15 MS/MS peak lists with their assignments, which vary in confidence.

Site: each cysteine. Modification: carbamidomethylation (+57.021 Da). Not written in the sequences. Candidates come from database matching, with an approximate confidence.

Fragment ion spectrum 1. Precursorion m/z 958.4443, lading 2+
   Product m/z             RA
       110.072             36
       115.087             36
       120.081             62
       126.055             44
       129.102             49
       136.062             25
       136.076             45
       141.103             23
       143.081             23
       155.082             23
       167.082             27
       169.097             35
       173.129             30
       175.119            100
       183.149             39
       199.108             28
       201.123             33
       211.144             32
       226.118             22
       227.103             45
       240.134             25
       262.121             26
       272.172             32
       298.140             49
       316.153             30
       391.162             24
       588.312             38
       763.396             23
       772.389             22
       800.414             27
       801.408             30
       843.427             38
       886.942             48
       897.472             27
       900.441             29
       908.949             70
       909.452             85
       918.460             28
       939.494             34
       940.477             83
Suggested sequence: unidentified

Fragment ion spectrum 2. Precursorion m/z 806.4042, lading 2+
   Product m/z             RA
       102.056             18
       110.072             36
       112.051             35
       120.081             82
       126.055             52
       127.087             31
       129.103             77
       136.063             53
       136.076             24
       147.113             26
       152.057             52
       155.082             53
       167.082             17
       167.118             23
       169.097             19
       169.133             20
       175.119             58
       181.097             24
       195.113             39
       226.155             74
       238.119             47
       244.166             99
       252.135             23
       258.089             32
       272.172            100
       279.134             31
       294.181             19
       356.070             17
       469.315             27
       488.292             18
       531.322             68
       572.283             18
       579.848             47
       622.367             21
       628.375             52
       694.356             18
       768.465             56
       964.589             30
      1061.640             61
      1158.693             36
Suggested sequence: TAAHDVRTGACTVPR
Confidence: long shot
Runners-up: VASHFEAIYQHGPR [long shot]
Different peptides fit this precursor.
Assigned peaks, taking the likeliest candidate: imm. H at 110.072, b(2)-H2O at 155.082, y(1) at 175.119, y(2) at 272.172

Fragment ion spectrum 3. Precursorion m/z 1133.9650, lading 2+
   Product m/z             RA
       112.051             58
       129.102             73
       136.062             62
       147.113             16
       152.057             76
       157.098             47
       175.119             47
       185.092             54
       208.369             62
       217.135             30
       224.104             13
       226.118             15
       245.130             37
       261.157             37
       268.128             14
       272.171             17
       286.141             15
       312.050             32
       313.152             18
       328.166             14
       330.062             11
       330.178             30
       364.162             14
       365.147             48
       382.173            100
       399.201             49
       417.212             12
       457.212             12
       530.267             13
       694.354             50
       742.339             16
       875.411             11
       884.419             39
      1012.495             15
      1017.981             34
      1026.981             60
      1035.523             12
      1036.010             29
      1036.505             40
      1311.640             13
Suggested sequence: SPTPFPDERPSS[Phospho]ATTTSS[Phospho]NK
Confidence: long shot
Runners-up: SPTPFPDERPSSAT[Phospho]TTSS[Phospho]NK [long shot]; SPTPFPDERPS[Phospho]SATTTSS[Phospho]NK [long shot]; SPTPFPDERPSSATT[Phospho]TSS[Phospho]NK [long shot]
Positional isomers that this scan does not fully resolve.
Assigned peaks, taking the likeliest candidate: y(1)-H2O at 129.102, y(1) at 147.113, a(2) at 157.098, b(2) at 185.092, y(2) at 261.157, b(3)-H2O at 268.128, b(3) at 286.141, y(3)-H3PO4 at 330.178, y(4)-H3PO4 at 417.212, b(5) at 530.267, b(7) at 742.339

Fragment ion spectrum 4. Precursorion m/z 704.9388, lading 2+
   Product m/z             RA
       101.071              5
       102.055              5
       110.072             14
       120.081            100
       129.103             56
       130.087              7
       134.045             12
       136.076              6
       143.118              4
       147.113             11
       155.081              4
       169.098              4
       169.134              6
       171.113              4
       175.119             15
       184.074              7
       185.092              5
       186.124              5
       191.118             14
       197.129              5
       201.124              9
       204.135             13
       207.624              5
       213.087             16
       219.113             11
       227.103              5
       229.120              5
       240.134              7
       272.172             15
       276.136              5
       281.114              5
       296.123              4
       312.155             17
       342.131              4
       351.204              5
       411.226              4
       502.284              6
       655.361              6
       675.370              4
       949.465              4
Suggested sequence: not identified

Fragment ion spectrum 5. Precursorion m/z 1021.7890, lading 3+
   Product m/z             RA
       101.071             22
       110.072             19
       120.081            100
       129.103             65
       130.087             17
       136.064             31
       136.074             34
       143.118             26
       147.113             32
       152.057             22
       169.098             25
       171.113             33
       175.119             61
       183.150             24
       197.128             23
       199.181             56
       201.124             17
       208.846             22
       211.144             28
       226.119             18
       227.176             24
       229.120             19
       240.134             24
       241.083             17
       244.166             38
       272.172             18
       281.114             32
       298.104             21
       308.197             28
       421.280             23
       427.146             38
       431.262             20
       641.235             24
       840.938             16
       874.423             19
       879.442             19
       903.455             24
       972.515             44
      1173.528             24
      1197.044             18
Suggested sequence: no confident match

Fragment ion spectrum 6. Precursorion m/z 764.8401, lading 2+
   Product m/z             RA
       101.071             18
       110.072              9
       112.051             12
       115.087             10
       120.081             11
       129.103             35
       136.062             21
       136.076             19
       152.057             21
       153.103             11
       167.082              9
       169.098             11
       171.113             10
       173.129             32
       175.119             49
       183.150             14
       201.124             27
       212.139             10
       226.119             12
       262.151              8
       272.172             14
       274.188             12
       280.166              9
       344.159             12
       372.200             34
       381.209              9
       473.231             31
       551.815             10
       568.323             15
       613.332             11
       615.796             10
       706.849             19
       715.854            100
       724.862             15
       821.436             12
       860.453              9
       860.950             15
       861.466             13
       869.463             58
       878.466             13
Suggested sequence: none found

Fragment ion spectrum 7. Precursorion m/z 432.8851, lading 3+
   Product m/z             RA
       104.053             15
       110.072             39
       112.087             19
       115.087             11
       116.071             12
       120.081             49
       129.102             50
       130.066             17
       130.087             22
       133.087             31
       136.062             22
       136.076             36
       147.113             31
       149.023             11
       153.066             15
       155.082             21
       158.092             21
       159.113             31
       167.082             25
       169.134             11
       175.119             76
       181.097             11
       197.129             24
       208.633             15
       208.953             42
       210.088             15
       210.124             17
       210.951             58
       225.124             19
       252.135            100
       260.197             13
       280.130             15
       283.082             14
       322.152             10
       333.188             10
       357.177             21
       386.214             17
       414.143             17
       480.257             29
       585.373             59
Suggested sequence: unidentified

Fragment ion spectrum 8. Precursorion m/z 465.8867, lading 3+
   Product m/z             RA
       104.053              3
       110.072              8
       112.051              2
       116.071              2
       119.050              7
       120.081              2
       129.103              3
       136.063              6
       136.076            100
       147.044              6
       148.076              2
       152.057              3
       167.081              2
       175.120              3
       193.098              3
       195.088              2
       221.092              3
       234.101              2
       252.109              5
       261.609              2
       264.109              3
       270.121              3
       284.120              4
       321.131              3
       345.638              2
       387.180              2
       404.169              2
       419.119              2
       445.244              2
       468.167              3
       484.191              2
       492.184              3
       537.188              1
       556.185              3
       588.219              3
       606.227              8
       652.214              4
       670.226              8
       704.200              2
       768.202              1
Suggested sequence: unassigned

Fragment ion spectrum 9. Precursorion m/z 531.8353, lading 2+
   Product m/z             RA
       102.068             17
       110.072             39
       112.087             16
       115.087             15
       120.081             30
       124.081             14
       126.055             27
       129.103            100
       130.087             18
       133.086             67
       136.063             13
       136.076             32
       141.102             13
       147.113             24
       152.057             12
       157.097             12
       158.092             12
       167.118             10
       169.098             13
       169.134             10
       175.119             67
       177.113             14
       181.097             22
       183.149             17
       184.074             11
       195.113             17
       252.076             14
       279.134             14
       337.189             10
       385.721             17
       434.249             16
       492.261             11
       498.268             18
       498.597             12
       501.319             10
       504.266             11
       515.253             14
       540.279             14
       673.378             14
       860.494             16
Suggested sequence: not identified

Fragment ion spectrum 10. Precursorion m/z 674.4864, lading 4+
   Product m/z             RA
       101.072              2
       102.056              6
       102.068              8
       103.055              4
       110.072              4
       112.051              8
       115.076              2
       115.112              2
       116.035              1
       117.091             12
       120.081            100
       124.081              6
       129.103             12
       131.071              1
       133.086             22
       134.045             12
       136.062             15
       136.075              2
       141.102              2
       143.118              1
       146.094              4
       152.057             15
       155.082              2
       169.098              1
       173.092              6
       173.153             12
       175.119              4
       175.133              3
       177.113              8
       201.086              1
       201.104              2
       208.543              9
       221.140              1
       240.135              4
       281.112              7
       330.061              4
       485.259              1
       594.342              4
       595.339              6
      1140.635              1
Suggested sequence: no reliable match

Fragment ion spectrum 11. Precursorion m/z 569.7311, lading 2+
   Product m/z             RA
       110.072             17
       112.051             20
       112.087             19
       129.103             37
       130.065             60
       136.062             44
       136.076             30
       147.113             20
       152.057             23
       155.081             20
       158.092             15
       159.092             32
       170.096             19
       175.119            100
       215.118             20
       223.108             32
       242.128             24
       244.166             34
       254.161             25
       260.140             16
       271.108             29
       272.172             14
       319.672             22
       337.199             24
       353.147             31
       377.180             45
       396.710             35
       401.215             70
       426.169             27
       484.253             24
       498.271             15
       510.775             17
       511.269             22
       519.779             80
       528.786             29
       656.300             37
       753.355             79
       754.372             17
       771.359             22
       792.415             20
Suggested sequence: no peptide assigned

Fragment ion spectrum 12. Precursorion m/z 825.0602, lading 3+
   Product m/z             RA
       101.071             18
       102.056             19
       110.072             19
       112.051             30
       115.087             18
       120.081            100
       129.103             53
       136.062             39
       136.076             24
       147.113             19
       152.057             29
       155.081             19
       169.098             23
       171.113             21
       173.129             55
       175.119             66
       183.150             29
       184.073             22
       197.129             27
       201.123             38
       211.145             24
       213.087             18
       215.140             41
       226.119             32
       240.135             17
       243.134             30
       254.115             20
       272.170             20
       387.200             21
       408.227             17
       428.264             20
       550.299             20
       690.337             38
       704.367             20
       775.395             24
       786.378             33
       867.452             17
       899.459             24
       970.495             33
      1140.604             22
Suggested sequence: no confident match

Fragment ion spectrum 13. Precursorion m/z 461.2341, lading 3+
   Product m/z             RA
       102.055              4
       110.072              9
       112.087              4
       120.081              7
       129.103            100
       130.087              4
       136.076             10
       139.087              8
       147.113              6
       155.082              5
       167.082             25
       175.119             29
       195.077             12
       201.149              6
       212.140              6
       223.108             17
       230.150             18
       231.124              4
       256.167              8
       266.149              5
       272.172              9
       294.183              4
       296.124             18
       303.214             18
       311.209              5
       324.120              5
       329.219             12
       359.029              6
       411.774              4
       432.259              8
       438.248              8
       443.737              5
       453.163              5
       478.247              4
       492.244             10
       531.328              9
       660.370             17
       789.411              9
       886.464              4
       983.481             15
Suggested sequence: unknown

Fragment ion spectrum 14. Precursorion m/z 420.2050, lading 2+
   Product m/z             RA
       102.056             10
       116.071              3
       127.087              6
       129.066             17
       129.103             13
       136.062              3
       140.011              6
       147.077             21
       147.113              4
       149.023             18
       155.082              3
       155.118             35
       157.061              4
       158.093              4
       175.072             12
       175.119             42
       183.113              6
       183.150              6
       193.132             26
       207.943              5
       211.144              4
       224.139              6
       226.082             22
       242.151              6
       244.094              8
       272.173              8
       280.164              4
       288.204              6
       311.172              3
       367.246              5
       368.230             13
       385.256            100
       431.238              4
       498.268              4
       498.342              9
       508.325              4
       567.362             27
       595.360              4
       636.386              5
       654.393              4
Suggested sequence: SSS[Phospho]LPIR
Confidence: likely
Runners-up: SSS[Phospho]IPLR [long shot]
Leucine and isoleucine cannot be told apart here.
Assigned peaks, taking the likeliest candidate: a(2) at 147.077, b(2)-H2O at 157.061, y(1)-NH3 at 158.093, b(2) at 175.072, y(1) at 175.119, int. LP-CO at 183.150, int. LP at 211.144, b(3)-H3PO4 at 244.094, y(2) at 288.204, y(3)-H2O at 367.246, y(3)-NH3 at 368.230, y(3) at 385.256, y(4) at 498.342, y(5)-H3PO4 at 567.362, y(6)-H3PO4 at 654.393

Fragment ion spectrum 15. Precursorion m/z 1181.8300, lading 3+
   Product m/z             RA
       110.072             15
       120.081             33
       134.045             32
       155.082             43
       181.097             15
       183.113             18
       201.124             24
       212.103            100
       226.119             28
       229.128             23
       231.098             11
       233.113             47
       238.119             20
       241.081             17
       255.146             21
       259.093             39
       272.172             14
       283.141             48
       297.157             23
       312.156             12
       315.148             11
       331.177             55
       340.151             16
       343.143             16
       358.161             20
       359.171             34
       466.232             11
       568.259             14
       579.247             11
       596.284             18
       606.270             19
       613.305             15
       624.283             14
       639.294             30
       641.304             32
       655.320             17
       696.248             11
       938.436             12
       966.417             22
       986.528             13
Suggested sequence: unidentified

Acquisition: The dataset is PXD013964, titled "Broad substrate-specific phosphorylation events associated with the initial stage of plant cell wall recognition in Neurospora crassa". Source species: Neurospora crassa. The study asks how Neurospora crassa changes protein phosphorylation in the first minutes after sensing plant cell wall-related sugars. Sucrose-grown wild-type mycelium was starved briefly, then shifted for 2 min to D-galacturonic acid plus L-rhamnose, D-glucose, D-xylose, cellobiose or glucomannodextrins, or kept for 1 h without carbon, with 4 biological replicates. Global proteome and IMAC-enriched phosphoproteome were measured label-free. For digestion, trypsin was used. MS/MS acquired on Q Exactive.